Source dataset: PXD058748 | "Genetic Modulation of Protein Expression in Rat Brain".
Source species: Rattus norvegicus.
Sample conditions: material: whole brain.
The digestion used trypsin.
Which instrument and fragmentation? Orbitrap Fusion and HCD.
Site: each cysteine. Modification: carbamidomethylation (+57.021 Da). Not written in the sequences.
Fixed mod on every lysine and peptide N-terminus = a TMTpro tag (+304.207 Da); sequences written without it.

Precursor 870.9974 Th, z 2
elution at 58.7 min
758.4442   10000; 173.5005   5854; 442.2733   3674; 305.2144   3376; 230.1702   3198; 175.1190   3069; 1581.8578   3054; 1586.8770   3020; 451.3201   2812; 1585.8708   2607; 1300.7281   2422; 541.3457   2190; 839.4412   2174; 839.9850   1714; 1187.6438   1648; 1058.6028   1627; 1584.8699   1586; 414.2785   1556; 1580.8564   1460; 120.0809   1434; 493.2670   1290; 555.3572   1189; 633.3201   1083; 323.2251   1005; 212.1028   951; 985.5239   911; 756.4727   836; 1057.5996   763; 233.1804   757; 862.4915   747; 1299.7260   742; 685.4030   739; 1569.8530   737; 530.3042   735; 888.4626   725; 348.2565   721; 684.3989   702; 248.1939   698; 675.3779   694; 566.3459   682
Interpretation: HLETAEILGANIR
Posterior probability: 0.99
Mass error: -3.0 ppm
Explained intensity: 26%
Backbone bonds with an ion: 6 of 12
Organism: Rattus norvegicus
Observed mass: 1739.980 Da
Order not shown by the fragments: T4-E6, G9-I12
Ion assignments: y1 = 175.12, y5 = 530.30, y7 = 756.47, y10 = 1057.60, y12 = 1299.73, b1 = 442.27, b2 = 555.36, b3 = 684.40, b6 = 985.52, b6^2+ = 493.27, a1 = 414.28, prec-17^2+ = 862.49, cleaved tag = 305.21